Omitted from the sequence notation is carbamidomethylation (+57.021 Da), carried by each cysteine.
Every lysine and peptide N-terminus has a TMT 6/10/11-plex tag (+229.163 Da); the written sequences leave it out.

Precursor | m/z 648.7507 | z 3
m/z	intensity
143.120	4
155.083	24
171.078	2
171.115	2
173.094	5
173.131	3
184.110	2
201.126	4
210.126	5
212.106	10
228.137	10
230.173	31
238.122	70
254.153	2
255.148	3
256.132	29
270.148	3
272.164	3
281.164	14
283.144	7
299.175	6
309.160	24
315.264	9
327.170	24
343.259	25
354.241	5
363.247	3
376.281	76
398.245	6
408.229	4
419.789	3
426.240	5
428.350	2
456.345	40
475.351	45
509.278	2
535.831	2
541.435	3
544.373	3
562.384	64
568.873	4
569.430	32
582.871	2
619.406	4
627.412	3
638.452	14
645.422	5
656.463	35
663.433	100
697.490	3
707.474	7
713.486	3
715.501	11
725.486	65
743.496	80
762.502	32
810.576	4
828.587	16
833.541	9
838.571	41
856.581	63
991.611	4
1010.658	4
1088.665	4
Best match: ILLSSLPGTAVTSVK - 99%
Molecular formula: C83[13C]8H160N18[15N]2O25
Calculated monoisotopic mass: 1943.2073 Da
Explained intensity: 88%
Source protein: DNA-directed RNA polymerase subunit alpha (rpoA, B8G1Z4)
Location: 43-57
Protein's organism: Desulfitobacterium hafniense
Neutral mass: 1943.230 Da
Order taken from the database: none
Explained peaks:
- 143.120: internal AV-28
- 155.083: internal PG
- 171.115: internal AV
- 173.094: internal TA
- 173.131: internal LS-28
- 201.126: internal LS
- 230.173: tag ion
- 238.122: internal PGT-18
- 254.153: internal TAV-18
- 256.132: internal PGT
- 272.164: internal TAV
- 315.264: a1
- 327.170: internal PGTA
- 343.259: b1
- 376.281: y1
- 426.240: internal PGTAV
- 428.350: a2
- 456.345: b2
- 475.351: y2
- 535.831: y9-18^2
- 541.435: a3
- 544.373: y3-18
- 562.384: y3
- 569.430: b3
- 638.452: b4-18
- 645.422: y4-18
- 656.463: b4
- 663.433: y4
- 715.501: a5
- 725.486: b5-18
- 743.496: b5
- 762.502: y5
- 828.587: a6
- 833.541: y6
- 838.571: b6-18
- 856.581: b6
- 991.611: y8
- 1010.658: b8
- 1088.665: y9

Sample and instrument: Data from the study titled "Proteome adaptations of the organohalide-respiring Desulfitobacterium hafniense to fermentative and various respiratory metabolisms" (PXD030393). The sample was taken from Desulfitobacterium hafniense DCB-2. The sample: strain: DCB-2; material: cells; extract: OFF-Gel peptide fraction; fraction: 12. The proteins underwent trypsin digestion. Instrument used: Orbitrap Fusion Lumos. Fragmentation used: HCD.